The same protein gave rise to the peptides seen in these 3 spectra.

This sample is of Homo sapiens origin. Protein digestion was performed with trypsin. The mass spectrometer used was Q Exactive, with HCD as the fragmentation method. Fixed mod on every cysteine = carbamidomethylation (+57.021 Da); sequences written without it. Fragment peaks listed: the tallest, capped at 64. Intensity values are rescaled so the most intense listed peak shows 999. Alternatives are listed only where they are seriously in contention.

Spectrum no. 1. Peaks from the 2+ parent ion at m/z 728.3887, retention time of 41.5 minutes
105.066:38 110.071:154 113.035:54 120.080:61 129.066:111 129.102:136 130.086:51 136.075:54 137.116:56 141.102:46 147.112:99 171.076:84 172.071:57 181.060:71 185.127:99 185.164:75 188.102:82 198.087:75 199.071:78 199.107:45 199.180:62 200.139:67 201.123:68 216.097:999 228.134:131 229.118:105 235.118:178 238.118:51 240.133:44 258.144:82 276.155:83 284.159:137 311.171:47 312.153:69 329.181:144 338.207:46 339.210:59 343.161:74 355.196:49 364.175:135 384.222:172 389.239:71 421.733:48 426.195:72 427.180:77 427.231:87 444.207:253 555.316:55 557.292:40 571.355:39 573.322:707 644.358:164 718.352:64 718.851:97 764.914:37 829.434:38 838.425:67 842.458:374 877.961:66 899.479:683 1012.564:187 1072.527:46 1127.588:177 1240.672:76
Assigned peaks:
  147.112 y1
  276.155 y2
  389.239 y3
  573.322 y5
  644.358 y6
  842.458 y8
  421.733 y8++
  899.479 y9
  1012.564 y10
  1127.588 y11
  1240.672 y12
  216.097 b2
  329.181 b3
  444.207 b4
  557.292 b5
  129.102 y1-H2O
  130.086 y1-NH3
  258.144 y2-H2O
  555.316 y5-H2O
  198.087 b2-H2O
  199.071 b2-NH3
  311.171 b3-H2O
  312.153 b3-NH3
  426.195 b4-H2O
  427.180 b4-NH3
  188.102 a2
  199.107 internal PT
  200.139 internal NL-CO
  201.123 internal SL
  228.134 internal NL
  229.118 internal LD
  343.161 internal NLD
Assignment: TNLDLGPTAPSLEK
Estimated probability: 0.99

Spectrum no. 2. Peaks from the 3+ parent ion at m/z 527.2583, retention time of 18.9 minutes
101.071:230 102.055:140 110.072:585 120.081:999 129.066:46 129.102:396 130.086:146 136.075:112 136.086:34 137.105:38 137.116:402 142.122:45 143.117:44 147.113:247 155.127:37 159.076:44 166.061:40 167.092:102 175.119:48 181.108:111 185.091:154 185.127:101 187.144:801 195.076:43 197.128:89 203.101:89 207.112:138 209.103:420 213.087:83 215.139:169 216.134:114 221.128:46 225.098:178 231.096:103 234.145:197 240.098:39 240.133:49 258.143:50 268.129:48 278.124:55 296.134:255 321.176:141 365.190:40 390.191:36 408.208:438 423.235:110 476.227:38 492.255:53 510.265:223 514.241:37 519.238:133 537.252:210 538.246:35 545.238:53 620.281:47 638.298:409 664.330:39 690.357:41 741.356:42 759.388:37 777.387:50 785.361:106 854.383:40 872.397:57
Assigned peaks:
  147.113 y1
  234.145 y2
  321.176 y3
  408.208 y4
  537.252 y5
  638.298 y6
  785.361 y7
  872.397 y8
  215.139 b2
  423.235 b4
  510.265 b5
  129.102 y1-H2O
  130.086 y1-NH3
  216.134 y2-H2O
  519.238 y5-H2O
  620.281 y6-H2O
  854.383 y8-H2O
  197.128 b2-H2O
  492.255 b5-H2O
  690.357 b7-H2O
  777.387 b8-H2O
  187.144 a2
  181.108 internal AH-CO
  185.091 internal SP
  185.127 internal IA
  203.101 internal TE-CO
  209.103 internal AH
  213.087 internal TE-H2O
  225.098 internal HS
  231.096 internal TE
  278.124 internal AHS-H2O
  296.134 internal AHS
  102.055 imm E
  110.072 imm H
  120.081 imm F
Assignment: TIAHSPTSFTESSSK
Estimated probability: 0.99

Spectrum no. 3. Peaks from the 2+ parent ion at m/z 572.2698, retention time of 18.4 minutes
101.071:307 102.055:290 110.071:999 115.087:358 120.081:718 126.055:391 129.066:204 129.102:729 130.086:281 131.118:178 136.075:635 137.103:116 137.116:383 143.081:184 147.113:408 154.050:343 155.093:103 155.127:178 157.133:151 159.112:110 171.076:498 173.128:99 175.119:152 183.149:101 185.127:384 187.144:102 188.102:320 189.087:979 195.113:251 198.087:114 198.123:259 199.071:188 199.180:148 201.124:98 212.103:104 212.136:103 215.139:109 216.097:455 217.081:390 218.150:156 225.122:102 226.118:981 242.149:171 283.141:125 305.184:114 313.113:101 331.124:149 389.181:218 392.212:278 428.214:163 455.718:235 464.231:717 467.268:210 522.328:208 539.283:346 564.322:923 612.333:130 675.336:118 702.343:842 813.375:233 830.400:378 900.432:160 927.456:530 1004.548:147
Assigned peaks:
  147.113 y1
  218.150 y2
  305.184 y3
  392.212 y4
  539.283 y5
  702.343 y6
  830.400 y7
  927.456 y8
  464.231 y8++
  217.081 b2
  129.102 y1-H2O
  130.086 y1-NH3
  201.124 y2-NH3
  813.375 y7-NH3
  455.718 y8-NH3++
  199.071 b2-H2O
  189.087 a2
  389.181 internal PQY
  101.071 imm Q
  102.055 imm E
  120.081 imm F
  136.075 imm Y
Assignment: SEPQYFSSAK
Estimated probability: 0.99

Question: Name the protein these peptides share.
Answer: Histone-lysine N-methyltransferase 2A (KMT2A, Q03164).